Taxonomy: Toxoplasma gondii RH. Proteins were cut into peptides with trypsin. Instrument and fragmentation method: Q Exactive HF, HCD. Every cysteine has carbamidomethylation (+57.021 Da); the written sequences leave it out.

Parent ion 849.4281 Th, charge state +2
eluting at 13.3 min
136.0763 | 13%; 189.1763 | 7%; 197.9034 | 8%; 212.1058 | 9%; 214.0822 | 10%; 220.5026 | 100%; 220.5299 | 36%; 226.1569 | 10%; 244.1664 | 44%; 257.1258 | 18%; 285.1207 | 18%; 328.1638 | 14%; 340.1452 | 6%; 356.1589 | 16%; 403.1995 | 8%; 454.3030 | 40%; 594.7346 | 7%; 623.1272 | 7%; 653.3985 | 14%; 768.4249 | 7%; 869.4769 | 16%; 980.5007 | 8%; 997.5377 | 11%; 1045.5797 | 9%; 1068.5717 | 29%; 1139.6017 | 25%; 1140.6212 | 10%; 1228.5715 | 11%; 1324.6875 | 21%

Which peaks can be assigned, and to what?
y2 +PK: 244.1664
y4 +PL: 454.3030
y6 +AQ: 653.3985
y7 +D: 768.4249
y8 +T: 869.4769
y9 +Q: 997.5377
y10 +A: 1068.5717
y11 +A: 1139.6017
y13 +GQ: 1324.6875
y2-H2O: 226.1569
y9-NH3: 980.5007
b3-H2O: 214.0822
b4-H2O: 285.1207
b5-H2O: 356.1589
int AGQ: 257.1258
int AAGQ: 328.1638

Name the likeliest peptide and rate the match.
GSSAAGQAAQTDAQPLPK
Conf.: 99%

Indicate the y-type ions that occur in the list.
y2, y4, y6, y7, y8, y9, y10, y11 and y13.